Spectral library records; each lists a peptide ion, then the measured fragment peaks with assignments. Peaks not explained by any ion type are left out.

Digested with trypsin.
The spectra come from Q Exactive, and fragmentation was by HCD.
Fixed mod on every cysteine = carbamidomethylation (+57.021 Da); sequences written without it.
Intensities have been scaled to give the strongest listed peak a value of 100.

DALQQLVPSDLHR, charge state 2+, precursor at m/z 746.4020
110.072 | 7 (immonium H)
157.133 | 8 (internal AL-CO)
159.076 | 7 (a2)
175.119 | 24 (y1)
185.128 | 10 (internal AL)
187.071 | 22 (b2)
242.150 | 17 (internal LQ)
257.124 | 8 (internal QQ)
300.155 | 15 (b3)
370.209 | 7 (internal LQQ)
425.264 | 8 (y3)
428.211 | 8 (b4)
539.243 | 6 (b5-NH3)
556.272 | 11 (b5)
587.821 | 8 (y10-H2O^2)
669.358 | 16 (b6)
724.372 | 100 (y6)
768.427 | 6 (b7)
823.441 | 33 (y7)
936.527 | 23 (y8)
1064.586 | 16 (y9)
1065.583 | 18 (y9+i)
Probability: 99%

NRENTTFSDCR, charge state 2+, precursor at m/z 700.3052
120.081 | 6 (immonium F)
158.092 | 2 (y1-NH3)
175.119 | 12 (y1)
207.113 | 14 (internal FS-CO)
235.108 | 16 (internal FS)
244.092 | 4 (internal EN)
254.124 | 3 (b2-NH3)
318.121 | 4 (y2-NH3)
335.149 | 100 (y2)
684.274 | 2 (y5)
691.300 | 10 (parent-H2O^2)
691.792 | 29 (parent-NH3^2)
886.373 | 2 (y7)
1000.400 | 2 (y8)
1048.424 | 5 (b9-NH3)
1065.455 | 62 (b9)
1129.449 | 5 (y9)
Probability: 99%

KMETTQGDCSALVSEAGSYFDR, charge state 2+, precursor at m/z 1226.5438
175.119 | 49 (y1)
260.143 | 5 (b2)
290.145 | 8 (y2)
371.170 | 5 (b3-H2O)
389.184 | 15 (b3)
437.214 | 11 (y3)
472.222 | 6 (b4-H2O)
490.233 | 12 (b4)
573.271 | 7 (b5-H2O)
591.282 | 12 (b5)
600.276 | 12 (y4)
687.310 | 10 (y5)
701.334 | 6 (y13^2)
702.322 | 6 (b6-NH3)
719.338 | 20 (b6)
744.329 | 31 (y6)
776.360 | 6 (b7)
815.366 | 36 (y7)
891.387 | 52 (b8)
944.402 | 18 (y8)
1031.441 | 100 (y9)
1051.416 | 9 (b9)
1130.511 | 41 (y10)
1138.447 | 8 (b10)
1162.498 | 8 (y21^2)
1209.497 | 23 (b11)
1217.541 | 48 (parent-H2O^2)
1243.595 | 25 (y11)
1314.633 | 17 (y12)
1322.572 | 24 (b12)
1401.667 | 15 (y13)
1403.627 | 5 (b13-H2O)
1404.611 | 5 (b13-NH3)
1421.640 | 48 (b13)
1508.672 | 8 (b14)
1561.691 | 47 (y14)
1637.720 | 13 (b15)
1676.724 | 12 (y15)
1708.744 | 10 (b16)
1733.743 | 46 (y16)
1844.761 | 6 (y17-NH3)
1852.795 | 4 (b18)
1861.806 | 19 (y17)
1962.854 | 15 (y18)
2063.904 | 14 (y19)
2192.968 | 4 (y20)
2277.976 | 15 (b21)
Probability: 99%

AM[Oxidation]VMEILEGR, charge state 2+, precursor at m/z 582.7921
84.045 | 6 (immonium E-H2O)
86.097 | 100 (immonium L/I)
102.055 | 6 (immonium E)
104.053 | 5 (immonium M)
158.092 | 4 (y1-NH3)
175.119 | 13 (y1)
191.085 | 21 (a2)
203.122 | 6 (internal VM-CO)
219.080 | 32 (b2)
231.115 | 4 (internal VM)
232.140 | 8 (y2)
318.148 | 11 (b3)
474.268 | 11 (y4)
587.352 | 11 (y5)
716.393 | 22 (y6)
847.434 | 27 (y7)
946.503 | 15 (y8)
Probability: 99%

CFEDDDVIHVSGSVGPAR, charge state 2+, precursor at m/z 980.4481
175.119 | 36 (y1)
280.111 | 11 (a2)
400.228 | 18 (y4)
437.147 | 14 (b3)
483.756 | 7 (y10^2)
643.348 | 13 (y7)
704.855 | 15 (y14^2)
730.384 | 100 (y8)
782.226 | 19 (b6)
826.888 | 7 (y16^2)
829.455 | 49 (y9)
881.286 | 22 (b7)
966.513 | 81 (y10)
971.948 | 89 (parent-NH3^2)
1079.600 | 41 (y11)
1131.426 | 26 (b9)
1178.658 | 15 (y12)
1230.511 | 26 (b10)
1391.670 | 7 (y14-NH3)
Probability: 99%

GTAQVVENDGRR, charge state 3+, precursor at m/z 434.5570
101.071 | 20 (immonium Q)
102.055 | 9 (immonium E)
112.087 | 11 (immonium R-NH3)
131.081 | 39 (a2)
141.065 | 32 (b2-H2O)
145.097 | 10 (internal TA-CO)
155.081 | 4 (internal TA-H2O)
159.076 | 32 (b2)
173.091 | 9 (internal TA)
175.119 | 39 (y1)
194.624 | 26 (y3^2)
200.103 | 36 (internal AQ)
212.102 | 28 (b3-H2O)
299.173 | 8 (internal AQV)
309.158 | 15 (y5^2)
373.680 | 18 (y6^2)
388.240 | 15 (y3)
423.214 | 72 (y7^2)
472.748 | 100 (y8^2)
527.775 | 12 (y9-H2O^2)
528.264 | 44 (y9-NH3^2)
536.778 | 59 (y9^2)
572.296 | 98 (y10^2)
667.341 | 18 (b7-H2O)
729.324 | 9 (y6-NH3)
Probability: 99%